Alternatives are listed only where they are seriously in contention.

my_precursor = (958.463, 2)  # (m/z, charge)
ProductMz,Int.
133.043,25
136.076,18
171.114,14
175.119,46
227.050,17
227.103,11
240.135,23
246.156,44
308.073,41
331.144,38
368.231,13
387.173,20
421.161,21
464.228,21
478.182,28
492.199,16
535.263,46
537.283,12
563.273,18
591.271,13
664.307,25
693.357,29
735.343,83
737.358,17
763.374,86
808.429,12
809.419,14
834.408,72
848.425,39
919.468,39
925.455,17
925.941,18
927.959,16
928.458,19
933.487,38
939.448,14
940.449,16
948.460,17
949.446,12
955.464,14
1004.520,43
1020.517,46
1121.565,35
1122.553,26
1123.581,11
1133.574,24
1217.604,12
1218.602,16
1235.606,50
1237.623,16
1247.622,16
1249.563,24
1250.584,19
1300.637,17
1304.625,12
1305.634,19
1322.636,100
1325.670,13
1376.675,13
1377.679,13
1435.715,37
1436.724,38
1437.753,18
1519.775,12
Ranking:
* EVDPVENEAVAPEFTNR 0.99
Formula: C82H126N22O31 | Intensity explained: 22% | Cleavages seen: 9 of 16 | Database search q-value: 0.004 | Protein: Large ribosomal subunit protein uL18m (MRPL18, Q9H0U6) | Organism: Homo sapiens | Precursor neutral mass: 1914.911 Da
Fragment ions: 175.119 [y1+] | 537.283 [y4+] | 763.374 [y6+] | 834.408 [y7+] | 933.487 [y8+] | 949.446 [parent-H2O++] | 1004.520 [y9+] | 1133.574 [y10+] | 1247.622 [y11+] | 1250.584 [b12+]

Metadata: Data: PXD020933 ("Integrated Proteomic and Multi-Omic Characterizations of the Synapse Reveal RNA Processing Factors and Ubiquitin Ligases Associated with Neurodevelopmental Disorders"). Species in the dataset: Homo sapiens and Mus musculus. Experimental condition: strain: hiPSC-derived induced neurons; material: induced neurons; time: 3 weeks; extract: postsynaptic density fraction. Digested with trypsin. Data were collected with HCD fragmentation on Q Exactive.